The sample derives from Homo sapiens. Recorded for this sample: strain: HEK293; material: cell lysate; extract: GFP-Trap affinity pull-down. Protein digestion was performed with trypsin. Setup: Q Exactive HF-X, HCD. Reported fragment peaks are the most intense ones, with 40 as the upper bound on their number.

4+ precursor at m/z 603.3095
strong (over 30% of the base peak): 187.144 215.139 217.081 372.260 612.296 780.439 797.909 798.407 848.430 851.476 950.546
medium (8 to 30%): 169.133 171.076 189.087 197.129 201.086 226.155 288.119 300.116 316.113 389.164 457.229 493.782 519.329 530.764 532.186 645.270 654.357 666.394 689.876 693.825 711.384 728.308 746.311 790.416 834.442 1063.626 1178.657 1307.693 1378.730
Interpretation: EERTFHIFYYLLSGAGEHLK
Confidence in the match: 90%
Alternatives: -
Modified residues: none | Molecular formula: C113H164N28O31 | Precursor error: -1.2 ppm | Cleavages seen: 7 of 19 | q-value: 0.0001 | Source protein: Myosin-9 (MYH9, P35579) | Residues: 270-289 | Neutral mass: 2409.209 Da | Order not fixed by the main ion series: E1-I7, A15-K20
Matched peaks:
mz,ion
654.357,y6
711.384,y7
798.407,y8
457.229,b7++
530.764,b8++
612.296,b9++
693.825,b10++
797.909,b12-H2O++
Likely also present: ITSEAEDLVANFFPKK/3 at m/z 603.65, with b2 215.139, y3 372.260, y4 519.329, y5 666.394, y6 780.439, y7 851.476, y8 950.546, y9 1063.626, y10 1178.657, y11 1307.693, y12 1378.730